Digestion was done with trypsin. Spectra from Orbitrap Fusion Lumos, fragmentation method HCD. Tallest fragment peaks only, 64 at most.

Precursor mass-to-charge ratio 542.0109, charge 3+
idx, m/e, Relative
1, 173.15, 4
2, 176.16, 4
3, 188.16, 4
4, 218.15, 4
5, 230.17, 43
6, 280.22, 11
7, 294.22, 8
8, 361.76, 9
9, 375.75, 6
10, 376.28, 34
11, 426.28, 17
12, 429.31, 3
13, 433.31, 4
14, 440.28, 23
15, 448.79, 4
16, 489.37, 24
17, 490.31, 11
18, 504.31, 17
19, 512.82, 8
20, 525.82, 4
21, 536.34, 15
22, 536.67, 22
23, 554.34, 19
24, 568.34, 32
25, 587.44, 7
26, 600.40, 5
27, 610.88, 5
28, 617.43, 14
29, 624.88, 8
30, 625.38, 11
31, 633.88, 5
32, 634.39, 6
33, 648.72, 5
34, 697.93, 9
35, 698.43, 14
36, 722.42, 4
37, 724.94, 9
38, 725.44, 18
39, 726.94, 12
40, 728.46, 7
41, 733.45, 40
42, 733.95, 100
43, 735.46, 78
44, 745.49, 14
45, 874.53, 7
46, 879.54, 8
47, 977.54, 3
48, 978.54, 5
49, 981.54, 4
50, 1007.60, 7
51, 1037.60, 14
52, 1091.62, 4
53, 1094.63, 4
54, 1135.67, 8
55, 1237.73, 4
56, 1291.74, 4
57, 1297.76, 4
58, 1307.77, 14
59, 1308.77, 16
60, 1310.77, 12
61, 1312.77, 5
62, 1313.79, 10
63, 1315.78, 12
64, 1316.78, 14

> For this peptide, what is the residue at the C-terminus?
Lysine, written K.

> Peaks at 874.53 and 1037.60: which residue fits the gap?
The difference is 163.07, which corresponds to tyrosine (Y), residue mass 163.06.

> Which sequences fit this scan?
[TMT6plex]-K[TMT6plex]YEQQIK[TMT6plex], high

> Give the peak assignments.
376.28,y1 +K[TMT6plex]
489.37,y2 +I
617.43,y3 +Q
745.49,y4 +Q
874.53,y5 +E
1037.60,y6 +Y
587.44,b1 +[TMT6plex]-K[TMT6plex]
294.22,b1²⁺
375.75,b2²⁺ +Y
879.54,b3 +E
440.28,b3²⁺
1007.60,b4 +Q
504.31,b4²⁺
1135.67,b5 +Q
568.34,b5²⁺
624.88,b6²⁺ +I
600.40,y3-NH3
728.46,y4-NH3
536.34,precursor-NH3³⁺
230.17,cleaved tag
536.67,precursor-NH3³⁺ 13C
625.38,b6²⁺ 13C

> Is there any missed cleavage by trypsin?
Missed cleavage count: 1; located after K1.